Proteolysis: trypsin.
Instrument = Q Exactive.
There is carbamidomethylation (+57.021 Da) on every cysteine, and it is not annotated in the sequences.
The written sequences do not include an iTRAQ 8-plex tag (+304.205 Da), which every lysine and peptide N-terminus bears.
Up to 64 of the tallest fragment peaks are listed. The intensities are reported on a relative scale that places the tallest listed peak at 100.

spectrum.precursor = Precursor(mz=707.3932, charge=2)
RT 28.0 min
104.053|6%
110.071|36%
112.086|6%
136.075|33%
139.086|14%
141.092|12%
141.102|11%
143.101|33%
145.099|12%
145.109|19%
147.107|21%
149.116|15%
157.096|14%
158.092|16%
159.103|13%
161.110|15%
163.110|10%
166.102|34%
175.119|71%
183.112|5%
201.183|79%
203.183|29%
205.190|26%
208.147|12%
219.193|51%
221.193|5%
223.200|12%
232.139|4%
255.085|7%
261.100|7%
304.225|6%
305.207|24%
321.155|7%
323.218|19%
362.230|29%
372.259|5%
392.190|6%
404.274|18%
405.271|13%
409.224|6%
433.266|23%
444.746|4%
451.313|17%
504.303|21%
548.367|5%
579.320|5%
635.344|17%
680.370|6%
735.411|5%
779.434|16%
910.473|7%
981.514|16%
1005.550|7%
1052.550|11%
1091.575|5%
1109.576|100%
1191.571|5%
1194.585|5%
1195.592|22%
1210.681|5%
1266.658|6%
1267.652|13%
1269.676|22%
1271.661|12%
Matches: {"GAAMVTAVAYR": "high"}
Modifications: only the fixed ones
Share of listed intensity explained: 29%
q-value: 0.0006
Neutral mass: 1412.772 Da
Order not shown by the fragments: A7-V8, A9-Y10
Explained peaks: 175.119 [y1], 136.075 [imm(Y)], 362.230 [b1], 433.266 [b2], 504.303 [b3], 635.344 [b4], 779.434 [y7], 158.092 [y1-17], 981.514 [y9], 405.271 [a2], 1052.550 [y10], 321.155 [y2-17], 1005.550 [b8], 910.473 [y8], 680.370 [y6], 392.190 [y3-17], 112.086 [imm(R-17)], 409.224 [y3], 104.053 [imm(M)], 579.320 [y5]